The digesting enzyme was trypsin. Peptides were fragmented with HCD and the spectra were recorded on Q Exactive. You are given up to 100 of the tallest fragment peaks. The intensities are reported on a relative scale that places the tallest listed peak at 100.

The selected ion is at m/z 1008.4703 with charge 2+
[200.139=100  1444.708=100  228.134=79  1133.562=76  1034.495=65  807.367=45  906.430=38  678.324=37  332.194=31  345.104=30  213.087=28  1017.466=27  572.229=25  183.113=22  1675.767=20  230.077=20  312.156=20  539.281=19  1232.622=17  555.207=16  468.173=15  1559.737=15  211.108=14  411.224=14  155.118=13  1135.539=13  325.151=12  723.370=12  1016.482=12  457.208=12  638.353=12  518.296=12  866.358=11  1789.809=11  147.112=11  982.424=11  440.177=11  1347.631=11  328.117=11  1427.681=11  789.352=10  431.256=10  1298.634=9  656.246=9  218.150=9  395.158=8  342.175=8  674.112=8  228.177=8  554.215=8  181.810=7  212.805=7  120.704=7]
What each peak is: 147.112 (y1), 200.139 (a2), 211.108 (b2-NH3), 213.087 (internal DP), 218.150 (y2), 228.134 (b2), 230.077 (internal ND), 312.156 (internal PDV), 325.151 (b3-NH3), 332.194 (y3), 342.175 (b3), 345.104 (internal NDD), 411.224 (internal PDVV), 431.256 (y4), 440.177 (b4-NH3), 457.208 (b4), 518.296 (y5), 539.281 (internal PDVVQ), 554.215 (b5-H2O), 555.207 (b5-NH3), 572.229 (b5), 638.353 (internal PDVVQV), 678.324 (y6), 789.352 (y7-H2O), 807.367 (y7), 866.358 (b8-NH3), 906.430 (y8), 1016.482 (y9-H2O), 1017.466 (y9-NH3), 1034.495 (y9), 1133.562 (y10), 1232.622 (y11), 1427.681 (y13-NH3), 1444.708 (y13), 1559.737 (y14)
Matches:
- NLNDDPDVVQVEC(+57.02)SVNAK, 99%
Modifications: carbamidomethylation on C13
Formula: C82H134N24O33S
Precursor error: -0.3 ppm
Explained intensity: 83%
Order not shown by the fragments: N1-L2, P6-D7